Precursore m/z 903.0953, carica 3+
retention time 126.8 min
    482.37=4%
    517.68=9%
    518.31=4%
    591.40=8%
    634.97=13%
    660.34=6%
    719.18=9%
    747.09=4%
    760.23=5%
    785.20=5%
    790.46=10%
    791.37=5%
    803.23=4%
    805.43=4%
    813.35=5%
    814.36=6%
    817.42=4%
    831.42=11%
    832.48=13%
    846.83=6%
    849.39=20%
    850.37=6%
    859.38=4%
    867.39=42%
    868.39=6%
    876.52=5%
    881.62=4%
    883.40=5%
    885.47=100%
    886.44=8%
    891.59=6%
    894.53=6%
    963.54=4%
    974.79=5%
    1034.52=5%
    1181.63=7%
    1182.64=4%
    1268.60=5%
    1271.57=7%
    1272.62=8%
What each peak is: [(634.97, "b10(2+)"), (831.42, "b6-17 or b15(2+)"), (719.18, "b12(2+)"), (517.68, "b8(2+)"), (1271.57, "y13"), (1181.63, "b9"), (660.34, "b4"), (760.23, "y7"), (1034.52, "b8"), (1268.60, "b10"), (817.42, "y8"), (1182.64, "b9 isotope"), (963.54, "b7"), (518.31, "a3")]
First choice: (+304.21)-GAINMGDAFSPAPAGTQGPPPMMGM (probable, 90%)
PTMs: a TMTpro tag on the N-terminus | Molecular formula: C110[13C]7H184N28[15N]2O35S4 | Calculated monoisotopic mass: 2706.2599 Da | Share of listed intensity explained: 24% | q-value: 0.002 | Taxon: Rattus norvegicus | Precursor neutral mass: 2706.264 Da | Peptide ends: one end was not made by the enzyme

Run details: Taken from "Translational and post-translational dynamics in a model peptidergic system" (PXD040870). The specimen is from Rattus norvegicus. Recorded for this sample: strain: Sprague Dawley; material: supraoptic nucleus (neuronal cell bodies); group: treatments mixed within TMT plex: control and 48 h water deprivation; fraction: 12. Digestion of the proteins employed trypsin. Precursors were fragmented using CID; instrument: Orbitrap Fusion Lumos. MS2 resolution: low (0.5 m/z tolerance).